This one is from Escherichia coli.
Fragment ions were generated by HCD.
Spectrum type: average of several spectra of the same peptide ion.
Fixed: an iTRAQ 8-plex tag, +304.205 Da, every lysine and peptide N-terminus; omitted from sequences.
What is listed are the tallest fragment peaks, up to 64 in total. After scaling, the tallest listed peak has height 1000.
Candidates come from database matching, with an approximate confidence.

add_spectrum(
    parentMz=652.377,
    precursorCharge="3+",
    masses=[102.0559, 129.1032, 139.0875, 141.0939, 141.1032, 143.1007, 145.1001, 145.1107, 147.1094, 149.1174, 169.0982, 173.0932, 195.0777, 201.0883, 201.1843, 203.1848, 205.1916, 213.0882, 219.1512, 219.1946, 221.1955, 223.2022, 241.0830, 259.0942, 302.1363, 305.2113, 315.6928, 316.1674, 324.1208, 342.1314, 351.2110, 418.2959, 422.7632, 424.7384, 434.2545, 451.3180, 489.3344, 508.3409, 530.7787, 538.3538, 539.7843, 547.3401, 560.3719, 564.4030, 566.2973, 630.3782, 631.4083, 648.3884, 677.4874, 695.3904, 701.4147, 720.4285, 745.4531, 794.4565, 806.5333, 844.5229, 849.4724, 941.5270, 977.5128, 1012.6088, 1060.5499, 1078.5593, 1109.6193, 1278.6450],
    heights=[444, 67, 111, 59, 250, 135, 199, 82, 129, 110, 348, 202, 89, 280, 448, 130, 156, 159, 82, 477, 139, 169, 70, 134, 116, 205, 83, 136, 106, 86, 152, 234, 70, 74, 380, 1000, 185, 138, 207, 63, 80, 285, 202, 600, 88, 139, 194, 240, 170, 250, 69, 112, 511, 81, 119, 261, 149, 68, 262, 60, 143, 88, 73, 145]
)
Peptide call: EITAEETAELLK
Confidence: near certain
Other candidates: none found
Modified residues: only the fixed ones | Chemical formula: C72[13C]14H147N19[15N]2O29 | Calculated mass: 1954.1084 Da | Share of listed intensity explained: 36% | Bond coverage: 9 of 11 | Protein match: NAD(P) transhydrogenase subunit beta (pntB, P0AB67) | Protein positions: 293-304
Fragment matches: y1 = 451.3180, y2 = 564.4030, y3 = 677.4874, y4 = 806.5333, b1 = 434.2545, b2 = 547.3401, b3 = 648.3884, b6 = 977.5128, b7 = 1078.5593, b9 = 1278.6450, b3-H2O = 630.3782, b4-H2O = 701.4147, b7-H2O = 1060.5499, internal TAE = 302.1363, immonium E = 102.0559, whole tag = 305.2113